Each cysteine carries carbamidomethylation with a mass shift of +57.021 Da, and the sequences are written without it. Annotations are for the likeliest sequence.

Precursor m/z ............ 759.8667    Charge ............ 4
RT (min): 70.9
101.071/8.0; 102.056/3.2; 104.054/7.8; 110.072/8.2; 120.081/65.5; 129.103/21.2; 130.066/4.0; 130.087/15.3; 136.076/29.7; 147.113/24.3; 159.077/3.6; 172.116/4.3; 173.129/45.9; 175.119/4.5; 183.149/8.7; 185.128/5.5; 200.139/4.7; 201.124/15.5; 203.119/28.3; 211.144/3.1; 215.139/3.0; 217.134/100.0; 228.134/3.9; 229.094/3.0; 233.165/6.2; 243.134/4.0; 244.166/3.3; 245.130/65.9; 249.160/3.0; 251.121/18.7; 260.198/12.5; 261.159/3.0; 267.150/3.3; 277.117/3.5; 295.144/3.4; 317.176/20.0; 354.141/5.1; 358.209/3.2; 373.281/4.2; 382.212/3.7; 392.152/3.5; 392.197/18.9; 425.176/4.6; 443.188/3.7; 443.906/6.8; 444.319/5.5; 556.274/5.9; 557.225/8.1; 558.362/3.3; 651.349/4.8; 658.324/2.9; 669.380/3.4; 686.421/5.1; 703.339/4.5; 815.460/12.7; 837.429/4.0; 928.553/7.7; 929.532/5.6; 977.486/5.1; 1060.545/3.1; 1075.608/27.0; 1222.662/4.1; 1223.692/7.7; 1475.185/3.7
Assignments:
147.113: y_1
244.166: y_2
358.209: y_3
658.324: y_5
245.130: b_2
129.103: y_1-H2O
130.087: y_1-NH3
217.134: a_2
185.128: internal IA
228.134: internal IGG
233.165: internal FI-CO
261.159: internal FI
101.071: immonium Q
104.054: immonium M
110.072: immonium H
120.081: immonium F
136.076: immonium Y
Leading candidate: MIAFIGGAQIDPFGNVNSTCIGDYHNPK [60%]; or anything else [40%]
Observed mass: 3035.438 Da
Probable second peptide in the scan: SIPFFLEQNALLK/2 at m/z 760.43, with b_2 201.124, y_2 260.198, y_3 373.281, y_4 444.319, y_5 558.362, y_6 686.421, y_7 815.460, y_8 928.553

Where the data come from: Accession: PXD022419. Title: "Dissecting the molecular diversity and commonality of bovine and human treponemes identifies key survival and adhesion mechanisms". The sample: material: cell pellet. The digestion used trypsin. MS instrument: Q Exactive.